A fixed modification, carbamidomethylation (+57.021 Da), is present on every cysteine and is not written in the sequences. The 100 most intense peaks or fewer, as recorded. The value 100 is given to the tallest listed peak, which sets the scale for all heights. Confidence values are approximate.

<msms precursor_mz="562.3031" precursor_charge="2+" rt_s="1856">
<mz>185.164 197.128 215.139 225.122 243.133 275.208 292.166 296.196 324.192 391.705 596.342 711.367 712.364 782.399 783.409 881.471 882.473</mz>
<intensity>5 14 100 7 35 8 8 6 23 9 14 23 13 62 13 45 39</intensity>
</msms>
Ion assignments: a2 215.139 | b2-H2O 225.122 | b2 243.133 | y2 275.208 | int(YK) 292.166 | b3-H2O 324.192 | y7²⁺ 391.705 | y5 596.342 | y6 711.367 | y6 13C 712.364 | y7 782.399 | y7 13C 783.409 | y8 881.471 | y8 13C 882.473
Interpretation: EIVADGTYKK (prob. 0.99)
Theoretical neutral mass: 1122.5921 Da
Bonds covered: 5 of 9
Source protein: Amino acid (Lysine/arginine/ornithine/histidine/octopine) ABC transporter periplasmic binding protein (PA5153, Q9HU31)
Location: 230-239
Protein's organism: Pseudomonas aeruginosa
Observed mass: 1122.592 Da
Residues whose order the peaks leave open: E1-I2, G6-Y8

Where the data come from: Sample from Pseudomonas aeruginosa PAO1. Experimental condition: material: cells; medium: M9 minimal medium; time: 16 h (mid-log phase). The proteins underwent trypsin digestion. What were the spectra measured on? Q Exactive.